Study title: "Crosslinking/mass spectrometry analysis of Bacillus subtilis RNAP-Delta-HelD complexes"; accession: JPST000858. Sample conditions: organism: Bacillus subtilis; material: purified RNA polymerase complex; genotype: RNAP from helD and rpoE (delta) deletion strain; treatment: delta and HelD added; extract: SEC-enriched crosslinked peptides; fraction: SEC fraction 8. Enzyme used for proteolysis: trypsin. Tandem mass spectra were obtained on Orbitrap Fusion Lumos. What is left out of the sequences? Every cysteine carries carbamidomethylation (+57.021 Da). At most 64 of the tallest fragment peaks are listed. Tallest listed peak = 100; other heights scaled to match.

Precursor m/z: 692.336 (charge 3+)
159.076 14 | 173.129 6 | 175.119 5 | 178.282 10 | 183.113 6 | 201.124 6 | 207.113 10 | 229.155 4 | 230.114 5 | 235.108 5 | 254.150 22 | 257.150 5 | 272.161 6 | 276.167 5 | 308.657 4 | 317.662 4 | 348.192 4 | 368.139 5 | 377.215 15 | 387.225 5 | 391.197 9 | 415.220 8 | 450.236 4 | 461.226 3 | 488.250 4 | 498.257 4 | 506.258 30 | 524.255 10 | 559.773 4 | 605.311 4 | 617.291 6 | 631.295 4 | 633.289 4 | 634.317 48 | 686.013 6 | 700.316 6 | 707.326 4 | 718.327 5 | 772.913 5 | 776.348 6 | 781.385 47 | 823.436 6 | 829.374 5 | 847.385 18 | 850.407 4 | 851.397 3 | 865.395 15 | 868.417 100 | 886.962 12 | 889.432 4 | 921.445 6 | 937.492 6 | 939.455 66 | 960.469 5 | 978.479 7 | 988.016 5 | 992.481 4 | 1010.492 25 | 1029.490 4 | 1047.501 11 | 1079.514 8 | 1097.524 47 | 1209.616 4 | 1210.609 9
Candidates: {"ASLETESFLSAASFQETTR": "99%"}
Molecular formula: C89H139N23O34
Theoretical neutral mass: 2073.9855 Da
Cleavages seen: 15 of 18
Precursor neutral mass: 2073.986 Da
Order taken from the database: A1-S2, E4-E6
Fragment annotation:
175.119 y(1)+
276.167 y(2)+
377.215 y(3)+
506.258 y(4)+
634.317 y(5)+
317.662 y(5)++
781.385 y(6)+
391.197 y(6)++
868.417 y(7)+
939.455 y(8)+
1010.492 y(9)+
1097.524 y(10)+
1210.609 y(11)+
159.076 b(2)+
272.161 b(3)+
631.295 b(6)+
718.327 b(7)+
865.395 b(8)+
978.479 b(9)+
488.250 y(4)-H2O+
617.291 y(5)-NH3+
308.657 y(5)-H2O++
850.407 y(7)-H2O+
851.397 y(7)-NH3+
921.445 y(8)-H2O+
461.226 y(8)-H2O++
992.481 y(9)-H2O+
1079.514 y(10)-H2O+
254.150 b(3)-H2O+
700.316 b(7)-H2O+
847.385 b(8)-H2O+
960.469 b(9)-H2O+
1047.501 b(10)-H2O+
173.129 int SL-CO
183.113 int SL-H2O
201.124 int SL
207.113 int SF-CO
230.114 int SAA
235.108 int SF
348.192 int SFL